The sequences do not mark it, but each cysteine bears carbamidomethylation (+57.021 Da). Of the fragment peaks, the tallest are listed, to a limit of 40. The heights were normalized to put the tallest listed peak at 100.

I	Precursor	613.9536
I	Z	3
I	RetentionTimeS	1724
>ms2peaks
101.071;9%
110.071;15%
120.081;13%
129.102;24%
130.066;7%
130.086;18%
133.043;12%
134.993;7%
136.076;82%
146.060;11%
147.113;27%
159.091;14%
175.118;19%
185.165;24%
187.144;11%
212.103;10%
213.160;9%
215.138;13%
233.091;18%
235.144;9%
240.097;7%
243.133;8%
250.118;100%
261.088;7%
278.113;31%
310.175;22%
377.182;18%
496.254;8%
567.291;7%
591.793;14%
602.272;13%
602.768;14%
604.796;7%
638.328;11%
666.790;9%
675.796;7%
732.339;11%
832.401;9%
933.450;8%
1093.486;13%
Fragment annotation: 147.113: y1+ +K | 310.175: y2+ +Y | 496.254: y3+ +W | 567.291: y4+ +A | 638.328: y5+ +A | 832.401: y7+ +GH | 933.450: y8+ +T | 1093.486: y9+ +C | 675.796: y11++ +EQ | 732.339: y12++ +I | 278.113: b2+ +NY | 377.182: b3+ +V | 129.102: y1-H2O+ | 130.086: y1-NH3+ | 602.768: y10-NH3++ | 666.790: y11-H2O++ | 261.088: b2-NH3+ | 250.118: a2+ | 185.165: internal VI-CO | 213.160: internal VI | 215.138: internal IE-CO | 243.133: internal IE | 101.071: immonium Q | 110.071: immonium H | 133.043: immonium C(cam) | 136.076: immonium Y | 159.091: immonium W
Candidate: NYVIEQCTGHAAWYK
Confidence: very strong, 99%
Competing matches: none
Mods: only the fixed ones; Chemical formula: C83H118N22O24S; Theoretical neutral mass: 1838.8410 Da; Error: -1.1 ppm; Protein's organism: Salmo salar; Termini: one end was not made by the enzyme; Order not fixed by the main ion series: N1-Y2, E5-Q6, G9-H10

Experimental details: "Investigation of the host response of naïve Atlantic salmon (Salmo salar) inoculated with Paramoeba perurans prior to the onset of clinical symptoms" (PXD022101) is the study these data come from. Organism of origin: Salmo salar. The peptides come from proteins digested with trypsin. Precursors were fragmented using HCD; instrument: Q Exactive.